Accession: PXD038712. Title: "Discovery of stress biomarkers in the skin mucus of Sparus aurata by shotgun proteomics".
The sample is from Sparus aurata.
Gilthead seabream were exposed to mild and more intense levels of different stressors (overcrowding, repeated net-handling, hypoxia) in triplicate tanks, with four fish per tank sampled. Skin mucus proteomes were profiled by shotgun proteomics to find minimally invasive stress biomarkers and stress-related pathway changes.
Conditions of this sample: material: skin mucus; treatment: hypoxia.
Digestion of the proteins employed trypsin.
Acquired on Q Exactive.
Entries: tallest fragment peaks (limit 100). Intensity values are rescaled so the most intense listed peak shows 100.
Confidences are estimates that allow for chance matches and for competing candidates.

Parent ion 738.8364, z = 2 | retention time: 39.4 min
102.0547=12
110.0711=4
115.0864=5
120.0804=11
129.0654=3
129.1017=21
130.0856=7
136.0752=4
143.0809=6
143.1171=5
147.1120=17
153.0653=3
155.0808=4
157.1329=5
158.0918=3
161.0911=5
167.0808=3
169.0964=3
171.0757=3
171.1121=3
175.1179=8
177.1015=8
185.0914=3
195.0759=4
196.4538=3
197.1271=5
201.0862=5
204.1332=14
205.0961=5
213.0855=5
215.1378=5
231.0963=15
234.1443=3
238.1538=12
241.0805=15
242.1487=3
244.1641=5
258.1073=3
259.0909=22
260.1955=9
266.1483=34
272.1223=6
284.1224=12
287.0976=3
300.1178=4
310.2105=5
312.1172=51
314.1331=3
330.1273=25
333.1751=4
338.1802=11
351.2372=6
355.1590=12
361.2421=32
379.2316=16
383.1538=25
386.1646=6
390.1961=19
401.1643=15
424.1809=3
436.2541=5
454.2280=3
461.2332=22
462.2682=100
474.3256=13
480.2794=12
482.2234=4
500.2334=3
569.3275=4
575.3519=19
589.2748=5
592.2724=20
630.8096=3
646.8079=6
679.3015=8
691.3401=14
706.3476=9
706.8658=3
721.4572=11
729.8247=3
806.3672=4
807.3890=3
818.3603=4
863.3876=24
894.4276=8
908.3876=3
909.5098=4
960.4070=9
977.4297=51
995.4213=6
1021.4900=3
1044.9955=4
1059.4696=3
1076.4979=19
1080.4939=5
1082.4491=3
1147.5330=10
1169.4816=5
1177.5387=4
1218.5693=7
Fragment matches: 312.12 b3-H2O, 977.43 y10, 383.15 b4-H2O, 330.13 b3, 863.39 y9, 461.23 y5, 259.09 b2, 129.10 y1-H2O, 592.27 y6, 390.20 y4, 1076.50 y11, 147.11 y1, 241.08 b2-H2O, 401.16 b4, 231.10 a2, 204.13 y2, 691.34 y7, 102.05 a1, 1147.53 y12, 960.41 y10-NH3, 130.09 y1-NH3, 1218.57 y13, 143.08 int. AA, 272.12 int. EAA, 386.16 int. VNGD, 143.12 int. AV-CO, 115.09 int. AA-CO, 201.09 int. EA, 333.18 y3, 806.37 y8, 482.22 b5-H2O, 129.07 int. AG, 171.11 int. AV, 287.10 int. NGD, 242.15 int. AAV, 1059.47 y11-NH3, 500.23 b5, 258.11 int. AGE, 729.82 p-H2O²⁺
Candidates, best first:
1. EEAAVNGDVMAGEGK: confident
Modifications: none | Formula: C59H97N17O25S | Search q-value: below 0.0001 | Taxon: Sparus aurata | Neutral mass: 1475.658 Da | Residues the ladder does not order: none